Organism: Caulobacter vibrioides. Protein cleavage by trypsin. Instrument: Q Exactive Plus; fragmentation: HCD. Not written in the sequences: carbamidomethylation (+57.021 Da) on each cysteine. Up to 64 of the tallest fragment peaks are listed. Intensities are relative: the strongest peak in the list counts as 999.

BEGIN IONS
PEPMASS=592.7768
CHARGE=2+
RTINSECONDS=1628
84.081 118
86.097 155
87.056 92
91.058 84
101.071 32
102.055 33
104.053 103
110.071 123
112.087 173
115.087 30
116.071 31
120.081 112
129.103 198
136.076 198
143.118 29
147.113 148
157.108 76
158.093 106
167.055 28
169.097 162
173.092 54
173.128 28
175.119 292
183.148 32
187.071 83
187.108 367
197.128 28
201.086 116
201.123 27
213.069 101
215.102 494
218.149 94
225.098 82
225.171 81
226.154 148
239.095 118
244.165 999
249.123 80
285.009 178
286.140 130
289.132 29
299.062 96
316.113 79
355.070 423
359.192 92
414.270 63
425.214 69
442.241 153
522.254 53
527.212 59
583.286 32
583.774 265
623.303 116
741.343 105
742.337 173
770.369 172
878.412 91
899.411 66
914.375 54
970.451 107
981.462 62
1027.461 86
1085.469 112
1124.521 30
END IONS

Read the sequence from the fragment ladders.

The precursor at m/z 592.7768 with charge 2+ has a neutral mass of 1183.539 Da.

From a start of water plus a proton (19.018), the y ions read from the C-terminal end:
y1 147.113: +128.095 = K
y2 244.165: +97.052 = P
y3 359.192: +115.027 = D
y4 522.254: +163.062 = Y
y5 623.303: +101.049 = T
y6 770.369: +147.066 = F
y7 899.411: +129.042 = E
y8 970.451: +71.040 = A
y9 1085.469: +115.018 = D
MH+ - last y ion: 99.08 = V

The b series is read from the N-terminus and starts from a proton (1.007):
b2 215.102: +214.095 = a gap consistent with D + V
b3 286.140: +71.038 = A

For the matched peptide, VDAEFTYDPK, the calculated mass is 1183.540 Da.

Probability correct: 0.99
Fragment assignments:
y1	147.113
y2	244.165
y3	359.192
y4	522.254
y5	623.303
y6	770.369
y7	899.411
y8	970.451
y9	1085.469
b2	215.102
b3	286.140
y1-H2O	129.103
y2-H2O	226.154
a2	187.108
prec-H2O^2+	583.774
int(AE-CO)	173.092
int(DA)	187.071
int(AE)	201.086
int(FT)	249.123
int(DAE)	316.113
int(FTYD)	527.212
K-NH3 immonium	84.081
E immonium	102.055
F immonium	120.081
Y immonium	136.076